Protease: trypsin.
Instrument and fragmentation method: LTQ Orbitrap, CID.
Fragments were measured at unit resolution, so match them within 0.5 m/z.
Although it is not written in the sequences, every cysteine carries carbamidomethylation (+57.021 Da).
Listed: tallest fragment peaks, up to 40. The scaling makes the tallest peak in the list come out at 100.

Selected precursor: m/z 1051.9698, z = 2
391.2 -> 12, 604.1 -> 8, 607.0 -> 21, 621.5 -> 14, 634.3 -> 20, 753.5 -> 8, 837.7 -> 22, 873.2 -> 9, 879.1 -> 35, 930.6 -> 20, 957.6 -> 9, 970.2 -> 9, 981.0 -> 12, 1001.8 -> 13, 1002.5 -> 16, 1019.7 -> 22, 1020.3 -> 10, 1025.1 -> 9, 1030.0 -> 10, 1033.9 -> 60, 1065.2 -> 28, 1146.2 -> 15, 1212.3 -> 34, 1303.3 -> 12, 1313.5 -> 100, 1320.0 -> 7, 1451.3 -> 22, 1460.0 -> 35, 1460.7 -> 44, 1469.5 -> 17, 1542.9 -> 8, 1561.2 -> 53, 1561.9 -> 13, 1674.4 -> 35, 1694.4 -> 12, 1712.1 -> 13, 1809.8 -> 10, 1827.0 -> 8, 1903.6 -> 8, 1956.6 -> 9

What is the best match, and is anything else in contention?
ELGELTFTM(ox)WNMGWDEK
Confidence: confident

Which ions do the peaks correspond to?
y3 = 391.2; y9^2+ = 607.0; y5 = 634.3; y13^2+ = 837.7; b8-H2O = 873.2; y7 = 879.1; y15^2+ = 930.6; b9-H2O = 1020.3; y8 = 1065.2; y9 = 1212.3; y10 = 1313.5; b12-H2O = 1451.3; y11 = 1460.7; b12 = 1469.5; y12 = 1561.2; y13 = 1674.4; b14-H2O = 1694.4; b15-H2O = 1809.8; b16 = 1956.6

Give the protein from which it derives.
L-rhamnulose 1-phosphate aldolase (C8U37_110109, A0A2T5IK56), residues 12 to 28.